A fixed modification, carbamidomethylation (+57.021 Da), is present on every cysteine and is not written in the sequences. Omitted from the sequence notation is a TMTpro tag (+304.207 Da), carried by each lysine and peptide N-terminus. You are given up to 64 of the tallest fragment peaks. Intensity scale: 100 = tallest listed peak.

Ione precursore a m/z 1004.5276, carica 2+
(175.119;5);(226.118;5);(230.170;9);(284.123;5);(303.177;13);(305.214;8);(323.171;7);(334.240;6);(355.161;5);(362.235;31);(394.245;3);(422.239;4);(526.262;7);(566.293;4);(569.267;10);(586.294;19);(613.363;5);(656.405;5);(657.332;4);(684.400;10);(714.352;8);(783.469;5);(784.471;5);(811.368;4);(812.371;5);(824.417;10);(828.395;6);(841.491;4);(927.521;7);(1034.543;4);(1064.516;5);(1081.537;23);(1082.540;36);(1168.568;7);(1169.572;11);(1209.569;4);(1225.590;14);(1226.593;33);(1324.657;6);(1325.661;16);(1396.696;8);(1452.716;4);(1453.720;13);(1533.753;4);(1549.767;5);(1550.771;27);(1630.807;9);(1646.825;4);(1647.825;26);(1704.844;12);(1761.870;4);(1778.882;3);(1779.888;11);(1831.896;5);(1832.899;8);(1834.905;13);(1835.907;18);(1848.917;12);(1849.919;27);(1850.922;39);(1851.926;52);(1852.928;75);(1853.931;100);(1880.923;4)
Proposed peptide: GPPGAVGSPGVNGAPGEAGR
Match probability: 99%
Elemental formula: C79[13C]7H139N25[15N]2O28 | Matched intensity: 28% | Bonds covered: 14 of 19 | Taxon: Homo sapiens | Precursor neutral mass: 2007.041 Da
Fragment ions: 175.119 (y1), 226.118 (int PGA), 284.123 (int PGE), 303.177 (y3), 305.214 (whole tag), 323.171 (int PPGA), 334.240 (a1), 355.161 (int APGE), 362.235 (b1), 422.239 (int PPGAV), 569.267 (y6-NH3), 586.294 (y6), 613.363 (b4), 656.405 (a5), 657.332 (y7), 684.400 (b5), 714.352 (y8), 783.469 (b6), 811.368 (y9-NH3), 828.395 (y9), 927.521 (b8), 1064.516 (y12-NH3), 1081.537 (y12), 1168.568 (y13), 1225.590 (y14), 1324.657 (y15), 1452.716 (y17), 1549.767 (y18), 1646.825 (y19)

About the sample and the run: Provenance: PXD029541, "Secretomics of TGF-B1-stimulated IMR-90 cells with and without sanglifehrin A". The sample was obtained from Homo sapiens. Experimental condition: strain: IMR-90; material: lung fibroblast culture supernatant (secretome); method: TMT multiplexed, Orbitrap Fusion Lumos; extract: tryptic peptides. Proteolysis: trypsin.